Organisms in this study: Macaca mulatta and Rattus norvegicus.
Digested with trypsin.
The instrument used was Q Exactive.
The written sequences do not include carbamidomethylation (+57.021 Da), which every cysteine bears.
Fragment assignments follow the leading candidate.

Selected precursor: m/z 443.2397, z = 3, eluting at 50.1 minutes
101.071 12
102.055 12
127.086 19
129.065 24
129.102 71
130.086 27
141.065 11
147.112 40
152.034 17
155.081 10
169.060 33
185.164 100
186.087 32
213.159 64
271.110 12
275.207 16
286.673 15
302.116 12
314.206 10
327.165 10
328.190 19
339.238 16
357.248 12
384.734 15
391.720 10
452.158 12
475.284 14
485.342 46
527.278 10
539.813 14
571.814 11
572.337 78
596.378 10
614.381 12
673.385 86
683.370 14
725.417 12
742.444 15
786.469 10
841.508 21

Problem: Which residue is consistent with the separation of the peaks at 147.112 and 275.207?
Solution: The observed gap, 128.095, agrees with the residue mass of lysine (K), 128.095.

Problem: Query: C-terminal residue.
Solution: K, lysine.

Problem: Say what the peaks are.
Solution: y1 +K = 147.112 | y2 +K = 275.207 | y4 +PL = 485.342 | y5 +E = 614.381 | y6 +Q = 742.444 | y7 +V = 841.508 | y10++ +GPM(ox) = 571.814 | b2 +GQ = 186.087 | y1-H2O = 129.102 | y1-NH3 = 130.086 | y5-H2O = 596.378 | y6-NH3 = 725.417 | y10-CH4SO++ = 539.813 | b2-NH3 = 169.060 | internal-GPM(ox) = 302.116 | internal-PLK = 339.238 | imm. Q = 101.071 | imm. E = 102.055

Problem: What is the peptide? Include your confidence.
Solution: GQGPM(ox)VQEPLKK
Assignment confidence: very high

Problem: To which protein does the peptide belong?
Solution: Microtubule associated protein 6 (MAP6, A0A5F8AFI8, Macaca mulatta), residues 474 to 485 (other genes whose proteins hold it: 1).

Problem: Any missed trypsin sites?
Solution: 1; cleavage was missed after K11.

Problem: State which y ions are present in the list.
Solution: y1, y2, y4, y5, y6, y7 and y10.